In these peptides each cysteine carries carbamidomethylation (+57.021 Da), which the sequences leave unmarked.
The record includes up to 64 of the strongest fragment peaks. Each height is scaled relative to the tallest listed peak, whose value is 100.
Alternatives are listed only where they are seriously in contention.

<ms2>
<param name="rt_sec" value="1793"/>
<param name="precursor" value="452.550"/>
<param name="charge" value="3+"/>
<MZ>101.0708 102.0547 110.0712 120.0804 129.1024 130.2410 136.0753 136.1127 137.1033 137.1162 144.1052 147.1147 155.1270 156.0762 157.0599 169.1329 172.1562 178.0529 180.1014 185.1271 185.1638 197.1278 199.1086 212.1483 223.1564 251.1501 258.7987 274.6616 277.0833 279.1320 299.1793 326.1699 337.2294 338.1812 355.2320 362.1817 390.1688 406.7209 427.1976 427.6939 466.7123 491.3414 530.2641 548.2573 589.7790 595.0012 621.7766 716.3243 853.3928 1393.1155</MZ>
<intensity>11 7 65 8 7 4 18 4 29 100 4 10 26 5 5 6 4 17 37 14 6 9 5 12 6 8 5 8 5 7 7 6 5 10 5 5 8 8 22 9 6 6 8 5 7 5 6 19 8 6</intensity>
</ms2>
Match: LM[+15.9949]ELHGEGSSSGK[+8.0142] [0.99]
Modified residues: oxidation on M2 and a heavy SILAC label on K13; Formula: C48[13C]6H90N14[15N]2O22S; Theoretical neutral mass: 1354.6278 Da; Cleavages seen: 9 of 12; Taxon: Homo sapiens; Order taken from the database: G6-E7, G8-S10
Fragment assignments: 102.0547 -> Imm-E, 110.0712 -> Imm-H, 137.1162 -> y1-H2O, 155.1270 -> y1, 197.1278 -> b2-CH4SO, 212.1483 -> y2, 299.1793 -> y3, 326.1699 -> b3-CH4SO, 390.1688 -> b3, 427.1976 -> y9(2+), 530.2641 -> y6, 548.2573 -> y11(2+), 589.7790 -> y12-CH4SO(2+), 621.7766 -> y12(2+), 716.3243 -> y8, 853.3928 -> y9

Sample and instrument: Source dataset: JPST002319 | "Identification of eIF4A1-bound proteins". This sample is of Homo sapiens origin. The protease used was trypsin. The measurements were made on Q Exactive.